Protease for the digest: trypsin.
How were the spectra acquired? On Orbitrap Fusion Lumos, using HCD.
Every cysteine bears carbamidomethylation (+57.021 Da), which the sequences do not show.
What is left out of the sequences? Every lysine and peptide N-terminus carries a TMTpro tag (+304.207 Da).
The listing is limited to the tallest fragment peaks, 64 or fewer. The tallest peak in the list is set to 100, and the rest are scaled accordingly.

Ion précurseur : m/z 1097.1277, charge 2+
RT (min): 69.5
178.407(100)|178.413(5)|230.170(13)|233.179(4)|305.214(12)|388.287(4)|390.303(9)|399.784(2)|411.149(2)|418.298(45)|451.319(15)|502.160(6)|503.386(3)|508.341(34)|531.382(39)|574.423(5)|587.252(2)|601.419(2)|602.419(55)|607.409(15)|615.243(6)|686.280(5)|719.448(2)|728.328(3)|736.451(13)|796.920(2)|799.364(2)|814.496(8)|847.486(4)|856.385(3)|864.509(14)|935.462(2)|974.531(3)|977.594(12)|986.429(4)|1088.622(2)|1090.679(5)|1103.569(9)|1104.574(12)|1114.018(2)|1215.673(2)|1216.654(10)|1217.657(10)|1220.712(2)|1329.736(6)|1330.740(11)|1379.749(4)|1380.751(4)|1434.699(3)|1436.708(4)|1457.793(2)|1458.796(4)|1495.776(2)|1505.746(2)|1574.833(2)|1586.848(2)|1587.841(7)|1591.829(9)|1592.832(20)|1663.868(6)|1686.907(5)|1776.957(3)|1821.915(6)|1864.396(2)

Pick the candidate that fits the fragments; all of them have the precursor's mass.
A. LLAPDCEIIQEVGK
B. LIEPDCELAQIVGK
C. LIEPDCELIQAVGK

The answer is A. Matching b and y ions: 19 for A, 6 for B and 6 for C.

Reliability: almost certain
Peak annotations: whole tag (305.214); a(1) (390.303); b(1) (418.298); y(1) (451.319); internal-PDCE (502.160); a(2) (503.386); y(2) (508.341); b(2) (531.382); a(3) (574.423); b(3) (602.419); y(3) (607.409); internal-PDCEI (615.243); internal-PDCEII (728.328); y(4) (736.451); b(5) (814.496); y(5)-NH3 (847.486); y(5) (864.509); b(6) (974.531); y(6) (977.594); y(7) (1090.679); b(7) (1103.569); b(7) isotope (1104.574); b(8) (1216.654); b(8) isotope (1217.657); b(9) (1329.736); y(9) (1379.749); y(9) isotope (1380.751); b(10) (1457.793); b(10) isotope (1458.796); b(11) (1586.848); y(11) (1591.829)